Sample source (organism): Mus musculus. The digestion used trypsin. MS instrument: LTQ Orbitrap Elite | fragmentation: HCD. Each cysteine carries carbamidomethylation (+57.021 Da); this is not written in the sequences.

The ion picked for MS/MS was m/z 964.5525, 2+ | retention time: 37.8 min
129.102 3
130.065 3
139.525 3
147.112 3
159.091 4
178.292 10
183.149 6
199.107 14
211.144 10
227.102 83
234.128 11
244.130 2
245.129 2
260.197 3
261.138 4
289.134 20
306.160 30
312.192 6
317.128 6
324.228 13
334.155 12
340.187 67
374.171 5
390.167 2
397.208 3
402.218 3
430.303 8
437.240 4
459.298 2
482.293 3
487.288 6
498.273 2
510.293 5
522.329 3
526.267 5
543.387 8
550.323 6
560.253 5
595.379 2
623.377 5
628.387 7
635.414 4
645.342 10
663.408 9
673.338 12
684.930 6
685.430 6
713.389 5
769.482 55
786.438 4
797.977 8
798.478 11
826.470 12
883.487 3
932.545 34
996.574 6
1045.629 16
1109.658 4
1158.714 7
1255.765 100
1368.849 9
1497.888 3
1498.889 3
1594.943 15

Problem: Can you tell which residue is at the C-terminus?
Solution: That is lysine (K).

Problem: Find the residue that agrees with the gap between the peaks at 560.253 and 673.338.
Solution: The two peaks differ by 113.085; this matches leucine or isoleucine (L/I), residue mass 113.084.

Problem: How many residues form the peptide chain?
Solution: 16 amino acid residues.

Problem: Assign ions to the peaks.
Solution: y(1) +K = 147.112; y(2) +L = 260.197; y(4) +GL = 430.303; y(5) +I = 543.387; y(7) +PE = 769.482; y(8) +Y = 932.545; y(9) +L = 1045.629; y(10) +L = 1158.714; y(11) +P = 1255.765; y(11) 2+ = 628.387; y(12) +L = 1368.849; y(12) 2+ = 684.930; y(13) +E = 1497.888; y(14) +P = 1594.943; y(14) 2+ = 797.977; b(2) +WF = 334.155; b(4) +PE = 560.253; b(5) +L = 673.338; y(1)-H2O = 129.102; a(2) = 306.160; a(5) = 645.342; internal-LP-CO = 183.149; internal-PE-CO = 199.107; internal-LP = 211.144; internal-PE = 227.102; internal-FP = 245.129; internal-LPL = 324.228; internal-PEL = 340.187; internal-FPE = 374.171; internal-YPE = 390.167; internal-PEIG = 397.208; internal-PELP = 437.240; internal-PEIGL = 510.293; internal-PELPL = 550.323; internal-PEIGLL = 623.377; internal-PELPLL = 663.408; internal-PLLYPE = 713.389; Imm-W = 159.091; y(12) 2+ isotope = 685.430; y(14) 2+ isotope = 798.478; y(13) isotope = 1498.889

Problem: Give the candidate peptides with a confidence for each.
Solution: WFPELPLLYPEIGLLK
P(correct): 99%

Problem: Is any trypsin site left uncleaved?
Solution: No, none.

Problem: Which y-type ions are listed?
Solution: y1, y2, y4, y5, y7, y8, y9, y10, y11, y12, y13 and y14.